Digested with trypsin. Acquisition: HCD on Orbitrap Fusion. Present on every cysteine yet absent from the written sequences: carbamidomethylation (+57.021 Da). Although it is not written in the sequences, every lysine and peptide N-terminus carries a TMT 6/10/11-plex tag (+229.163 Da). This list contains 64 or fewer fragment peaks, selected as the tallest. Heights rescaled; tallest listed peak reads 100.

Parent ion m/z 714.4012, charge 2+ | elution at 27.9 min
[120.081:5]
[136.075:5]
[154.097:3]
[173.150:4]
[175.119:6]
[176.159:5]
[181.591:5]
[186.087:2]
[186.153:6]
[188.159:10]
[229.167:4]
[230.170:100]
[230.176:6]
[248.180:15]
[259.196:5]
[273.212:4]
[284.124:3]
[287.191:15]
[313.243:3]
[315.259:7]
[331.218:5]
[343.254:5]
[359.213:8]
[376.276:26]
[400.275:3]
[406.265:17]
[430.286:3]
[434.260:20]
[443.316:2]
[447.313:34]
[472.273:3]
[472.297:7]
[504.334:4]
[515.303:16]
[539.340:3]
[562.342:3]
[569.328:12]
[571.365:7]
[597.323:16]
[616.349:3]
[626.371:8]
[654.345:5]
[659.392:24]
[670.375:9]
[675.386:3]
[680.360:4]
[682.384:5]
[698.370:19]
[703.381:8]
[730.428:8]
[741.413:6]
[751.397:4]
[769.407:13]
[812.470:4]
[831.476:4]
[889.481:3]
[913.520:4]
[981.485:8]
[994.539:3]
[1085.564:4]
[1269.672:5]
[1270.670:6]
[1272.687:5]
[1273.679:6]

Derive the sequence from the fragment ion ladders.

The precursor has m/z 714.4012 and charge 2+, which gives a neutral mass of 1426.788 Da.

Take water plus a proton (19.018) as the start and read the y series from the C-terminus:
y1 376.276: +357.258 = K(+229.16)
y2 447.313: +71.037 = A
y3 562.342: +115.029 = D
y4 659.392: +97.050 = P
y5 730.428: +71.036 = A
y6 831.476: +101.048 = T
y7 994.539: +163.063 = Y
Final y -> MH+: 433.26 = possibly F + G, after taking off the terminal +229.16 (order not shown)

b ions, from the N-terminus, starting at a proton (1.007):
b1 287.191: +286.184 = G with the terminal +229.16
b2 434.260: +147.069 = F
b3 597.323: +163.063 = Y
b4 698.370: +101.047 = T
b5 769.407: +71.037 = A
b7 981.485: +212.078 = possibly D + P (order not shown)
Between the last b ion and the whole peptide (MH+ - H2O): 428.30 = possibly A + K(+229.16) (order not shown)

Record: peptide GFYTAPDAK, matched; mass 1426.786 Da, calculated.

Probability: 0.99
Ions assigned:
* 120.08 = immonium F
* 136.08 = immonium Y
* 230.17 = tag ion
* 259.20 = a1+
* 284.12 = APD internal
* 287.19 = b1+
* 376.28 = y1+
* 406.27 = a2+
* 430.29 = y2-NH3+
* 434.26 = b2+
* 447.31 = y2+
* 562.34 = y3+
* 569.33 = a3+
* 597.32 = b3+
* 659.39 = y4+
* 670.38 = a4+
* 680.36 = b4-H2O+
* 698.37 = b4+
* 730.43 = y5+
* 741.41 = a5+
* 751.40 = b5-H2O+
* 769.41 = b5+
* 831.48 = y6+
* 981.49 = b7+
* 994.54 = y7+